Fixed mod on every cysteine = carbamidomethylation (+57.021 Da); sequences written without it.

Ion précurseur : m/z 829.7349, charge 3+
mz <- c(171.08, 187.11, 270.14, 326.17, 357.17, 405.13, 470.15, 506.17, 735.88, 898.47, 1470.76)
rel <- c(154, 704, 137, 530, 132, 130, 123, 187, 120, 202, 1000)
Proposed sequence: SVTSSDDPIDPSSGSAAESSPRPLK (confidence 0.60)
Neutral mass: 2486.183 Da
Peak identities:
b2: 187.11
b3-H2O: 270.14
int. DPI: 326.17
b4-H2O: 357.17
int. SSDD: 405.13
y15 2+: 735.88
y18 2+: 898.47
y15: 1470.76

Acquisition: Sample: Microbacterium sp. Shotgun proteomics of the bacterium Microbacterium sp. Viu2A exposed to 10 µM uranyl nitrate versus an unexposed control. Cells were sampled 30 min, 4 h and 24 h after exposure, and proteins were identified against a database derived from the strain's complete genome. Conditions of this sample: strain: Viu2A. The digestion used trypsin. The instrument was Q Exactive HF.